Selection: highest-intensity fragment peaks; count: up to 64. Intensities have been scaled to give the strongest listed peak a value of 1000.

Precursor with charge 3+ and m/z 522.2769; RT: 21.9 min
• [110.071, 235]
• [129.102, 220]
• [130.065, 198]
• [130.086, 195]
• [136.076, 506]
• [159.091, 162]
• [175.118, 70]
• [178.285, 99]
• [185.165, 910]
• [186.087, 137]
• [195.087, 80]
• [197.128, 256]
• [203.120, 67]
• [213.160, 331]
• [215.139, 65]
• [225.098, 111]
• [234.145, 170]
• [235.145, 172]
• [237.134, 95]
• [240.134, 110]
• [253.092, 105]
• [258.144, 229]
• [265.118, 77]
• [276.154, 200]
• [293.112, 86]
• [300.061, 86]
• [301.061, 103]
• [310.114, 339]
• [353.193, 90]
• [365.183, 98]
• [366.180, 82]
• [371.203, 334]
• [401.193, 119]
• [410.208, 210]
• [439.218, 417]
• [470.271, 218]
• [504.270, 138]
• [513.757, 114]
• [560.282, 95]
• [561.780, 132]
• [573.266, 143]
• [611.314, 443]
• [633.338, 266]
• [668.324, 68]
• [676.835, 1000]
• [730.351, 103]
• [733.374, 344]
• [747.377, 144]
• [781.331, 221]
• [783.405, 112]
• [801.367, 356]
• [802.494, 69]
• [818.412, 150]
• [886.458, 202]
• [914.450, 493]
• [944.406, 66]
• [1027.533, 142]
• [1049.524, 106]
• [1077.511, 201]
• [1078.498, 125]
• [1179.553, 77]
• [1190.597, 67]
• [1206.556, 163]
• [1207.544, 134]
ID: VLMVDRNNAIYEK
Confidence: 99%
Calculated mass: 1563.8079 Da | Precursor error: +0.6 ppm | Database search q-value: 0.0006 | Protein's organism: Mus musculus | Observed mass: 1563.809 Da
Fragment annotation: 276.15 [y2+] | 439.22 [y3+] | 504.27 [y8++] | 561.78 [y9++] | 611.31 [y10++] | 676.84 [y11++] | 733.37 [y12++] | 213.16 [b2+] | 129.10 [y1-H2O+] | 130.09 [y1-NH3+] | 258.14 [y2-H2O+] | 668.32 [y11-NH3++] | 185.17 [a2+] | 371.20 [internal VDR] | 136.08 [imm. Y]

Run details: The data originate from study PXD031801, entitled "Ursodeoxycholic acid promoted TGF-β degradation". The sample material stems from Mus musculus. Sample conditions: strain: HEK293T; material: immunoprecipitate from cells. Protease: trypsin. Instrument: Orbitrap Fusion Lumos, HCD.